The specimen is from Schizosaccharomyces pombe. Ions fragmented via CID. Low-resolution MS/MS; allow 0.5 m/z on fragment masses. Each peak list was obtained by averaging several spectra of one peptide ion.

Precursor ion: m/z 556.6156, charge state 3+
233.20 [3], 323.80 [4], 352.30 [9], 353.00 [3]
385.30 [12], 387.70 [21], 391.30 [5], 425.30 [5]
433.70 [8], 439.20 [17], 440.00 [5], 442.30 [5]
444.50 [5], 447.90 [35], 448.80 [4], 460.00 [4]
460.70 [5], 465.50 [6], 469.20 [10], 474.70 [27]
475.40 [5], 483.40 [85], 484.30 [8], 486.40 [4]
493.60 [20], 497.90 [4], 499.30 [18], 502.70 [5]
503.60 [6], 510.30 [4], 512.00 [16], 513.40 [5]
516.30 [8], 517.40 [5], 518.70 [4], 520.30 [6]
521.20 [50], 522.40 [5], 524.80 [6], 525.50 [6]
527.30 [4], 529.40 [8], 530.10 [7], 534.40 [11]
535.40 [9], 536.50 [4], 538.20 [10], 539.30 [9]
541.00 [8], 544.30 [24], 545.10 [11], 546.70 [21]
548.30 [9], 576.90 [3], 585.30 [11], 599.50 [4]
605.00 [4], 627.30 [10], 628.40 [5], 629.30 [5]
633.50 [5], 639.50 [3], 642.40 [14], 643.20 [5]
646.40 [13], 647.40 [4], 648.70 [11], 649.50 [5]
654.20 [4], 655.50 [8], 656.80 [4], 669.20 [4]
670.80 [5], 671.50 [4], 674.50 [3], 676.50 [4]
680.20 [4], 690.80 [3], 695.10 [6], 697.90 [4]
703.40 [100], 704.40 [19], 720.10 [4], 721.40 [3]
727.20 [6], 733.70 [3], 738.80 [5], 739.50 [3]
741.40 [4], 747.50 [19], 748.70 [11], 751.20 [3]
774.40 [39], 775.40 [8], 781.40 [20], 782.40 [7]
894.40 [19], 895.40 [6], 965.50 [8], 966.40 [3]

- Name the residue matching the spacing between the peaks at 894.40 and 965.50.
  Spacing 71.10 -> alanine (A), residue mass 71.04.

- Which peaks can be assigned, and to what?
  385.30 → y3 +PLR
499.30 → y4 +N
646.40 → y5 +M(ox)
703.40 → y6 +G
352.30 → y6++
774.40 → y7 +A
387.70 → y7++
521.20 → y10++ +PGL
627.30 → b5
781.40 → b7 +PG
894.40 → b8 +L
447.90 → b8++
965.50 → b9 +A
483.40 → b9++
512.00 → b10++ +G
585.30 → b11++ +M(ox)
642.40 → b12++ +N
747.50 → b14++ +PL
647.40 → y5 iso1
704.40 → y6 iso1
775.40 → y7 iso1
782.40 → b7 iso1
895.40 → b8 iso1
966.40 → b9 iso1

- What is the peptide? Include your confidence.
  1. DHINFPGLAGM(ox)NPLR (99%)